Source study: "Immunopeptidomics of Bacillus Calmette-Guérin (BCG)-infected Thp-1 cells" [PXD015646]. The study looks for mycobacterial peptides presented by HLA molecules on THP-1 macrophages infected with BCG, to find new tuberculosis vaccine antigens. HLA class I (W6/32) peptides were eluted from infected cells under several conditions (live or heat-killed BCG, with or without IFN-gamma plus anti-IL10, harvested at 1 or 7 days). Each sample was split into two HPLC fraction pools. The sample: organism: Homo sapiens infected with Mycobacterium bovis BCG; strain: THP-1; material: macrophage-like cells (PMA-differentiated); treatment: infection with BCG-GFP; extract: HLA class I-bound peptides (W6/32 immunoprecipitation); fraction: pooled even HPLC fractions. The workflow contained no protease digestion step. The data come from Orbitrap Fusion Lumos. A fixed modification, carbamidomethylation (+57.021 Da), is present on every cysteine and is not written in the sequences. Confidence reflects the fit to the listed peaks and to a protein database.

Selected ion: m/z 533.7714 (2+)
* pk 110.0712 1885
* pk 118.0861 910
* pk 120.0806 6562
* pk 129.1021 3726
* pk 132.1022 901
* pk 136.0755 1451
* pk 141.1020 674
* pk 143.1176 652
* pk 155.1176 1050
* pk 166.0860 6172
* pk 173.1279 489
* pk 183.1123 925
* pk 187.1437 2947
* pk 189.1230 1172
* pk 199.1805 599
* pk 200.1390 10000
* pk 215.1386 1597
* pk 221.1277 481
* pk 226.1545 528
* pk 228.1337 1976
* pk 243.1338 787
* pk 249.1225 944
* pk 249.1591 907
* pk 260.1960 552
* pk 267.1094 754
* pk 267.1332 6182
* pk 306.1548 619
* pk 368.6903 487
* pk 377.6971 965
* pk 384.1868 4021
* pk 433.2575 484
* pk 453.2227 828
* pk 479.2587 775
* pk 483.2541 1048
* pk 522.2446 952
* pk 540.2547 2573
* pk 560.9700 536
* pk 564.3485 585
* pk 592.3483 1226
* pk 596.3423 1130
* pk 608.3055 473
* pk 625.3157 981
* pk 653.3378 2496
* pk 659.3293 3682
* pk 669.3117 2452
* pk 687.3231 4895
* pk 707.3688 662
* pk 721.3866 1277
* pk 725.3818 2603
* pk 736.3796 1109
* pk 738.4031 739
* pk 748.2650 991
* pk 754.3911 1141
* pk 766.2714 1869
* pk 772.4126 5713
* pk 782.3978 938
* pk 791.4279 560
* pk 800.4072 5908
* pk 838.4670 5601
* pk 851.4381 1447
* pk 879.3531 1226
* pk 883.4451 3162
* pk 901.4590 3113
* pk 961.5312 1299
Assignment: FPAHSFITF, 0.99
Calculated monoisotopic mass: 1065.5284 Da; Matched intensity: 47%; Bond coverage: 5 of 8; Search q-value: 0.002; Neutral mass: 1065.528 Da; Stretches of unproven order: F1-H4
Identified fragments:
* pk 110.0712 1885 "immonium H"
* pk 118.0861 910 "n/a"
* pk 120.0806 6562 "immonium F"
* pk 129.1021 3726 "n/a"
* pk 132.1022 901 "n/a"
* pk 136.0755 1451 "n/a"
* pk 141.1020 674 "n/a"
* pk 143.1176 652 "n/a"
* pk 155.1176 1050 "n/a"
* pk 166.0860 6172 "y1"
* pk 173.1279 489 "n/a"
* pk 183.1123 925 "n/a"
* pk 187.1437 2947 "n/a"
* pk 189.1230 1172 "n/a"
* pk 199.1805 599 "n/a"
* pk 200.1390 10000 "n/a"
* pk 215.1386 1597 "n/a"
* pk 221.1277 481 "n/a"
* pk 226.1545 528 "n/a"
* pk 228.1337 1976 "n/a"
* pk 243.1338 787 "n/a"
* pk 249.1225 944 "y2-18"
* pk 249.1591 907 "n/a"
* pk 260.1960 552 "n/a"
* pk 267.1094 754 "n/a"
* pk 267.1332 6182 "y2"
* pk 306.1548 619 "internal PAH"
* pk 368.6903 487 "n/a"
* pk 377.6971 965 "n/a"
* pk 384.1868 4021 "n/a"
* pk 433.2575 484 "n/a"
* pk 453.2227 828 "b4"
* pk 479.2587 775 "n/a"
* pk 483.2541 1048 "n/a"
* pk 522.2446 952 "b5-18"
* pk 540.2547 2573 "b5"
* pk 560.9700 536 "n/a"
* pk 564.3485 585 "n/a"
* pk 592.3483 1226 "n/a"
* pk 596.3423 1130 "n/a"
* pk 608.3055 473 "n/a"
* pk 625.3157 981 "n/a"
* pk 653.3378 2496 "internal PAHSFI"
* pk 659.3293 3682 "a6"
* pk 669.3117 2452 "b6-18"
* pk 687.3231 4895 "b6"
* pk 707.3688 662 "n/a"
* pk 721.3866 1277 "n/a"
* pk 725.3818 2603 "n/a"
* pk 736.3796 1109 "n/a"
* pk 738.4031 739 "n/a"
* pk 748.2650 991 "n/a"
* pk 754.3911 1141 "n/a"
* pk 766.2714 1869 "n/a"
* pk 772.4126 5713 "a7"
* pk 782.3978 938 "b7-18"
* pk 791.4279 560 "n/a"
* pk 800.4072 5908 "b7"
* pk 838.4670 5601 "n/a"
* pk 851.4381 1447 "n/a"
* pk 879.3531 1226 "n/a"
* pk 883.4451 3162 "b8-18"
* pk 901.4590 3113 "b8"
* pk 961.5312 1299 "n/a"